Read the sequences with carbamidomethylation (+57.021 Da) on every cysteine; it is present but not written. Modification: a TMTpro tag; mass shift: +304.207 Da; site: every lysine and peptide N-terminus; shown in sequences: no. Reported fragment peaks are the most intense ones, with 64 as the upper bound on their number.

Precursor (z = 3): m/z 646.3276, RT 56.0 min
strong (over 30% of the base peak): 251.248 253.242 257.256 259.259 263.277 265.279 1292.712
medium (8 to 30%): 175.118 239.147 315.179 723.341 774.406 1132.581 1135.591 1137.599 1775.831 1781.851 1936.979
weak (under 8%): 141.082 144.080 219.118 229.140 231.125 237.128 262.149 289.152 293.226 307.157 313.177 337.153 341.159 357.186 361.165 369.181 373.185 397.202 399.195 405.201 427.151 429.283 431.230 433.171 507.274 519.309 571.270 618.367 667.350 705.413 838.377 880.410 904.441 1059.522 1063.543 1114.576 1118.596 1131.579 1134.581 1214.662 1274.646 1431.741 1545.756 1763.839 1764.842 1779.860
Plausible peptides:
* SDCKDFANESR 90%
Mods: only the fixed ones
Molecular formula: C68[13C]14H131N19[15N]4O28S
Calculated mass: 1935.9606 Da
Error: +0.2 ppm
Explained intensity: 8%
Backbone bonds with an ion: 6 of 10
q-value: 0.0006
Precursor neutral mass: 1935.961 Da
Residues the ladder does not order: C3-K4, F6-E9
Peak annotations: 175.118 (y1), 262.149 (y2), 373.185 (y3-H2O), 507.274 (b2), 723.341 (y6), 838.377 (y7), 1545.756 (y10), 1936.979 (precursor)

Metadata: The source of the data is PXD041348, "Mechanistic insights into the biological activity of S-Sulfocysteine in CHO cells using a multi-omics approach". Sample source (organism): Cricetulus griseus. Experimental condition: run type: fraction series; strain: CHO-K1 GS; material: cells; extract: tryptic peptides, high pH reversed-phase fraction; fraction: fraction 2. The peptides come from proteins digested with trypsin. Spectra were acquired on timsTOF Pro.